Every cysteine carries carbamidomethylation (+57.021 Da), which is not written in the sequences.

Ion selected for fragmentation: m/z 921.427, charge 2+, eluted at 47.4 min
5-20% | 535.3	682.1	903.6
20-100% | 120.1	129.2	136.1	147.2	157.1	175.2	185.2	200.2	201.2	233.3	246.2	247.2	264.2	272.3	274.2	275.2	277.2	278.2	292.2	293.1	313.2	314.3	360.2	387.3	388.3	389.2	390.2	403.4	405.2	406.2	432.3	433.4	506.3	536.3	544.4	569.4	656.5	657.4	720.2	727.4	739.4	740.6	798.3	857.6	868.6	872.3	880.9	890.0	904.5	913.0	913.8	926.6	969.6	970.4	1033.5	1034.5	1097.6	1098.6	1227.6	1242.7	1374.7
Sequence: QYLFEQTEM(ox)SHGTVR (prob. 99%)
Modified residues: oxidation on M9
Elemental formula: C79H120N22O27S
Explained intensity: 37%
Measured neutral mass: 1840.839 Da
What each peak is: y1 175.2; y2 274.2; y4 432.3; y5 569.4; y6 656.5; y9 1033.5; y14 2+ 857.6; b2 292.2; b3 405.2; y1-H2O 157.1; b3-H2O 387.3; b3-NH3 388.3; b4-NH3 535.3; a2 264.2; Imm-F 120.1; Imm-Y 136.1; b3-NH3 13C 389.2; b3 13C 406.2

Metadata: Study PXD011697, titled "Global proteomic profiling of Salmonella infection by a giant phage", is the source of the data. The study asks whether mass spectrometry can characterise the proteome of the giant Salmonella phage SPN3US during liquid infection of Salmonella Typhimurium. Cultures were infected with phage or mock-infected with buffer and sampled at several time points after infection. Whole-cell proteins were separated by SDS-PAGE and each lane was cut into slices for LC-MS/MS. Digested with trypsin. Recorded on Orbitrap Fusion Lumos. Fragment m/z values are accurate only to about 0.5.